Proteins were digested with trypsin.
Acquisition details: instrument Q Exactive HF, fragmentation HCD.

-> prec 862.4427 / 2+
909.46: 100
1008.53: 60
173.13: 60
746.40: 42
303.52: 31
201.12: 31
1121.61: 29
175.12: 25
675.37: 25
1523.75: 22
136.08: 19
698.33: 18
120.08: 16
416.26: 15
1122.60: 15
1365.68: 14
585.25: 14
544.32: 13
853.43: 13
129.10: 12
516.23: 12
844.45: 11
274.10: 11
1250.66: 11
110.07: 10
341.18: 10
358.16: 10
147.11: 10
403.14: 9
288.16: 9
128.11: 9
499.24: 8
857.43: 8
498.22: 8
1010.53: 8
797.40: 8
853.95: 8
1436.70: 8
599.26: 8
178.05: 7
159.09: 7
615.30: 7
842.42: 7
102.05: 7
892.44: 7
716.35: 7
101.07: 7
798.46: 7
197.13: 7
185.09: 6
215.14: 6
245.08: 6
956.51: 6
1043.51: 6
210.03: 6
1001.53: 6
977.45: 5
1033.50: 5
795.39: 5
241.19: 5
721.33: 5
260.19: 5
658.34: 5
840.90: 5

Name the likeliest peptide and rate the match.
TVSADELVYAMQGALR
Confidence: secure, 99%
Runners-up: none

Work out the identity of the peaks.
101.07: Q immonium; 102.05: E immonium; 136.08: Y immonium; 173.13: a2; 175.12: y1; 201.12: b2; 245.08: internal DE; 274.10: internal SAD; 288.16: b3; 341.18: b4-H2O; 358.16: internal DEL; 403.14: internal SADE; 416.26: y4; 544.32: y5; 585.25: b6-H2O; 658.34: y6-NH3; 675.37: y6; 698.33: b7-H2O; 716.35: b7; 746.40: y7; 797.40: b8-H2O; 853.43: prec-H2O²⁺; 892.44: y8-NH3; 909.46: y8; 1008.53: y9; 1121.61: y10; 1250.66: y11; 1365.68: y12; 1523.75: y14